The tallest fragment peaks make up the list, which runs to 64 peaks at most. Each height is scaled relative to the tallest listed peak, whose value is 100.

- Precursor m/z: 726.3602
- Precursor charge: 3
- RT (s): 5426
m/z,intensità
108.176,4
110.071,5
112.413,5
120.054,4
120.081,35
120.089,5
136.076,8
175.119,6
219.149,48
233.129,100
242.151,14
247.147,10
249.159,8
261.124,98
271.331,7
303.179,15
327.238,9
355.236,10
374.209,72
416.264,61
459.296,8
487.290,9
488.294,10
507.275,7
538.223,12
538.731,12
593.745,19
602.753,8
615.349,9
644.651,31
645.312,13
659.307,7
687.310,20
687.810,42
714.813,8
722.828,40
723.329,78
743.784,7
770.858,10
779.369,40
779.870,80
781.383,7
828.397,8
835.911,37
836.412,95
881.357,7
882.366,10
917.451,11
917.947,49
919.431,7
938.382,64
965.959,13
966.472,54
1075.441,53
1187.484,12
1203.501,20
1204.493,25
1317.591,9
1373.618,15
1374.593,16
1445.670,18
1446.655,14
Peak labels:
m/z 175.12: y1 +R
m/z 303.18: y3 +GA
m/z 416.26: y4 +I
m/z 881.36: y7 +C(+119.00)QD
m/z 938.38: y8 +G
m/z 1075.44: y9 +H
m/z 538.22: y9++
m/z 1203.50: y10 +Q
m/z 1373.62: y12 +GI
m/z 687.31: y12++
m/z 722.83: y13++ +A
m/z 779.37: y14++ +I
m/z 835.91: y15++ +L
m/z 917.45: y16++ +Y
m/z 965.96: y17++ +P
m/z 247.15: b2 +FV
m/z 966.47: b17++
m/z 593.75: y10-NH3++
m/z 770.86: y14-NH3++
m/z 219.15: a2
m/z 242.15: internal-IAG
m/z 355.24: internal-LIAG
m/z 374.21: internal-PYL
m/z 487.29: internal-PYLI
m/z 615.35: internal-PYLIAG
m/z 110.07: H immonium
m/z 120.08: F immonium
m/z 136.08: Y immonium
Putative peptide: FVPYLIAGIQHGC(+119.00)QDIGAR (confidence 85%)
Modified residues: cysteinylation on C13
Formula: C96H149N27O27S2
Monoisotopic mass: 2176.0558 Da
Observed mass: 2176.059 Da
Stretches of unproven order: F1-V2, G8-I9, C13-D15

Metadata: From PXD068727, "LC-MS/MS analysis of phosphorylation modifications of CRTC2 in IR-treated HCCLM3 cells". organism=Homo sapiens. Conditions of this sample: strain: HCCLM3; material: cells; treatment: ionizing irradiation; extract: CRTC2 pull-down, tryptic digest. Digestion: trypsin. Fragmentation: HCD; instrument: Orbitrap Eclipse.